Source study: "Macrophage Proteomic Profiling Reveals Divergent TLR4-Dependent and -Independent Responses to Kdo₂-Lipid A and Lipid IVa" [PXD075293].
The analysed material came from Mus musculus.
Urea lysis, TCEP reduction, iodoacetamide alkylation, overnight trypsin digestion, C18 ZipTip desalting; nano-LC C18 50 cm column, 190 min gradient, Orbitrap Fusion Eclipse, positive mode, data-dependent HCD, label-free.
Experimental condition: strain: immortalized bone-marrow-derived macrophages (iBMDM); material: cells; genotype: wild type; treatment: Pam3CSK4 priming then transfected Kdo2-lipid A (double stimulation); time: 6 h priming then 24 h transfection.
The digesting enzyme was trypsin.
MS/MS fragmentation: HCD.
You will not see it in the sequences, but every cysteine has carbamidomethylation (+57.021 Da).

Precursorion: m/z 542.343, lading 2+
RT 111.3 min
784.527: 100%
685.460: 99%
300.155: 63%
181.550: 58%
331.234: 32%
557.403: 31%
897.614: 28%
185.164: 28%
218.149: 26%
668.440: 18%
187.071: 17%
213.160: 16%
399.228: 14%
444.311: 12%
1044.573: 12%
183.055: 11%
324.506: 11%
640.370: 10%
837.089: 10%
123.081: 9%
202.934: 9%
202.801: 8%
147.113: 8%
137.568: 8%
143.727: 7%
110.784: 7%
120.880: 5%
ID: ADIVQLLLAK
Assignment confidence: 99%
Elemental formula: C50H90N12O14
Intensity explained: 76%
Cleavages seen: 8 of 9
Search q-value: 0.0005
Source protein: Osteoclast-stimulating factor 1 (Ostf1, Q62422)
Taxon: Mus musculus
Neutral mass: 1082.671 Da
Termini: one end was not made by the enzyme
Marked peaks: y_1 (147.11), internal IV-CO (185.16), b_2 (187.07), internal IV (213.16), y_2 (218.15), b_3 (300.16), y_3 (331.23), b_4 (399.23), y_4 (444.31), y_5 (557.40), b_6 (640.37), y_6-NH3 (668.44), y_6 (685.46), y_7 (784.53), y_8 (897.61)